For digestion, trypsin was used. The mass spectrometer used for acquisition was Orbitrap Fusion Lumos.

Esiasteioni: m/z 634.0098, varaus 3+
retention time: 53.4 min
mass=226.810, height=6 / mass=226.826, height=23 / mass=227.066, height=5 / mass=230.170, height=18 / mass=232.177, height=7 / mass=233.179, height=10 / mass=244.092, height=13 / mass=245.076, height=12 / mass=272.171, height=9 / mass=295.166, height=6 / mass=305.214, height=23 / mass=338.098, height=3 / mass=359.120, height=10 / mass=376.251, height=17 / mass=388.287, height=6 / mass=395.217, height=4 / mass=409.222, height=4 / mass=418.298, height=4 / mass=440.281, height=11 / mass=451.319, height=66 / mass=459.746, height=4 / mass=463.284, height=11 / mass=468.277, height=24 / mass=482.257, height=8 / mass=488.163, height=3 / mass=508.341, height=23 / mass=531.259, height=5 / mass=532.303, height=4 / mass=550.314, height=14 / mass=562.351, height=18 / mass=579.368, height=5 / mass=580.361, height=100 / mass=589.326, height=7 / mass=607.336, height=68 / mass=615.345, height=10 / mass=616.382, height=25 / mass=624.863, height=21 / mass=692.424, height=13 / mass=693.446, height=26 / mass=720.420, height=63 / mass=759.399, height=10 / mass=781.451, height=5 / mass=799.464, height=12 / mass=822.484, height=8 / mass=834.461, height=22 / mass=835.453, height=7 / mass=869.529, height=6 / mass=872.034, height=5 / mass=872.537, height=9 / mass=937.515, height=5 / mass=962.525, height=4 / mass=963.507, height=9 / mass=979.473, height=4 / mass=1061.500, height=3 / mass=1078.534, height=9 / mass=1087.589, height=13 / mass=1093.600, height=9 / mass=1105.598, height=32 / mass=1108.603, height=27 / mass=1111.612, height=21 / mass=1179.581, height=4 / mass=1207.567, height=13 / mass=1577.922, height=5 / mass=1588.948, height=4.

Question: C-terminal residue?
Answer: K (lysine).

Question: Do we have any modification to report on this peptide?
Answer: Yes, record a TMTpro tag on the N-terminus, deamidation on Q11 and a TMTpro tag on K12.

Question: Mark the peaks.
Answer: y1 at 451.319, y2 at 580.361, y3 at 693.446, y4 at 822.484, y5 at 937.515, b1 at 376.251, b2 at 463.284, b3 at 550.314, b4 at 607.336, b5 at 720.420, b6 at 834.461, b7 at 963.507, b8 at 1078.534, b9 at 1207.567, y2-H2O at 562.351, b3-H2O at 532.303, b4-H2O at 589.326, b8-NH3 at 1061.500, a5 at 692.424, a9 at 1179.581, ED-H2O internal at 227.066, NE internal at 244.092, ED internal at 245.076, NED internal at 359.120, NEDE internal at 488.163, intact tag at 305.214

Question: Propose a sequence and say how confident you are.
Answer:
* (+304.21)-ASSGLNEDEIQ(+0.98)K(+304.21) 0.99

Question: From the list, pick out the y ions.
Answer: y1, y2, y3, y4 and y5.

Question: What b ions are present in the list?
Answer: b1, b2, b3, b4, b5, b6, b7, b8 and b9.